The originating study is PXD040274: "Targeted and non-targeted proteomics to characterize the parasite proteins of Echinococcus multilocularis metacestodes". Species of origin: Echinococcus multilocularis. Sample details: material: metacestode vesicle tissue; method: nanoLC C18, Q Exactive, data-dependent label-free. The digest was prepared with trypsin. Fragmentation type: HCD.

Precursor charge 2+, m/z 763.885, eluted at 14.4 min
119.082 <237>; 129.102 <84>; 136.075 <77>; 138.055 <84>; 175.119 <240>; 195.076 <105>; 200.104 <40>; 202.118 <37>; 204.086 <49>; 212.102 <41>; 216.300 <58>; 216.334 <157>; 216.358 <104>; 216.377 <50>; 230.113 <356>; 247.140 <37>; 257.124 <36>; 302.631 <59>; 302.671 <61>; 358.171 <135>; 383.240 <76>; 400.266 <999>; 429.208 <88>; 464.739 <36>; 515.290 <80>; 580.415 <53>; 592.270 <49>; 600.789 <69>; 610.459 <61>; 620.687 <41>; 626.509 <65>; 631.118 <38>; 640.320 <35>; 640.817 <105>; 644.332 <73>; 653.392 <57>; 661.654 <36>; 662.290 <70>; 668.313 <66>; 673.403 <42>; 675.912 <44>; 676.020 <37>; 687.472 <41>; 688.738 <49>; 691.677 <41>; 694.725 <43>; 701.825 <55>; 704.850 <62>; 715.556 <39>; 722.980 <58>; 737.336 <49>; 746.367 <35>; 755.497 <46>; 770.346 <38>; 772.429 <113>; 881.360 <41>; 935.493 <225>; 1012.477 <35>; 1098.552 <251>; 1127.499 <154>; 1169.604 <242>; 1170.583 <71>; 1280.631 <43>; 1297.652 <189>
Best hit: TQQAYYKEDPKR
Conf.: near certain
PTMs: none; Elemental formula: C67H103N19O22; Explained intensity: 62%; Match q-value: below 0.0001; Source protein: Alpha-1,4 glucan phosphorylase (EmuJ_000501600, A0A068Y3L6); Location: 71-82; Protein's organism: Echinococcus multilocularis; Neutral mass: 1525.755 Da; Order taken from the database: T1-Q2, P10-K11
Assignments: 400.27 -> y3, 230.11 -> b2, 1098.55 -> y8, 1169.60 -> y9, 175.12 -> y1, 935.49 -> y7, 1297.65 -> y10, 1127.50 -> b9, 358.17 -> b3, 772.43 -> y6, 640.82 -> y10-17^2, 429.21 -> b4, 515.29 -> y4, 136.08 -> imm(Y), 383.24 -> y3-17, 644.33 -> y5, 668.31 -> b11-17^2, 704.85 -> y11-17^2, 592.27 -> b5, 1280.63 -> y10-17, 212.10 -> b2-18, 200.10 -> QA internal, 202.12 -> a2, 257.12 -> QQ internal, 1012.48 -> b8, 640.32 -> y10-18^2